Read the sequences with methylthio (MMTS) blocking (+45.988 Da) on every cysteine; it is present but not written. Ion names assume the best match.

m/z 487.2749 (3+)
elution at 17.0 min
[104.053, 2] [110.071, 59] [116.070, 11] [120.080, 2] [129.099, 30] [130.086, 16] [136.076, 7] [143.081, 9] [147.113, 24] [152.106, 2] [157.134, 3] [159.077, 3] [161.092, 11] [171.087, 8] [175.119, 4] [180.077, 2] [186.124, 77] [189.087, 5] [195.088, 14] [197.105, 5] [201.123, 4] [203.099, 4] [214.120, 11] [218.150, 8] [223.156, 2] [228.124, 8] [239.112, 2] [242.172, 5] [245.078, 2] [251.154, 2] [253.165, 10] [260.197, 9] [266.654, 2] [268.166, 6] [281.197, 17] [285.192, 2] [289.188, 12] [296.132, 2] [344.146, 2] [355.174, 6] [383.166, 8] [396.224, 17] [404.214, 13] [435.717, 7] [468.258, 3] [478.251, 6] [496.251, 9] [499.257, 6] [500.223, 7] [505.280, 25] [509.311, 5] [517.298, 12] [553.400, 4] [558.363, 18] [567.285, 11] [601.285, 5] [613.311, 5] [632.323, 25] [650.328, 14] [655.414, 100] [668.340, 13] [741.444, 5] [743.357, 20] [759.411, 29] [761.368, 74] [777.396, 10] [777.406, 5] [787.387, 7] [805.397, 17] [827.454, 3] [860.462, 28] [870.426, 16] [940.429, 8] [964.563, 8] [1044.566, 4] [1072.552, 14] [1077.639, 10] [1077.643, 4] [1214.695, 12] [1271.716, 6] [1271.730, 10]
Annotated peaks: y6 655.414, imm H 110.071, y1 147.113, y5 558.363, b8 805.397, int(PAVQ) 396.224, y1-17 130.086, b7-18 650.328, b11 1072.552, b7 668.340, y11 1214.695, b6 567.285, a2 161.092, a8 777.396, y2 260.197, b5 496.251, b4 383.166, y9 964.563, b8-18 787.387, y12 1271.716, a4 355.174, int(PAV) 268.166, b2 189.087, int(PAVQL) 509.311, y10 1077.643, a5 468.258
Proposed sequence: STGHLATHPAVQLK, very likely
Molecular formula: C64H106N20O19; Monoisotopic mass: 1458.7943 Da; Mass error: +5.9 ppm; Explained intensity: 41%; Bond coverage: 11 of 13; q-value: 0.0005; Source protein: Vitellogenin-like (AOXY_G13922, A0AAD8G1Q3); Position in protein: 1368-1381; Termini: one end was not made by the enzyme; Residues whose order the peaks leave open: S1-T2, A10-V11

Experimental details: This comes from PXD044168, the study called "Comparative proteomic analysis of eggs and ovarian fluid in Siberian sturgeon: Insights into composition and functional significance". Origin (species): Acipenser baerii. Enzyme used for proteolysis: trypsin. Tandem mass spectra were obtained on Orbitrap Exploris 480.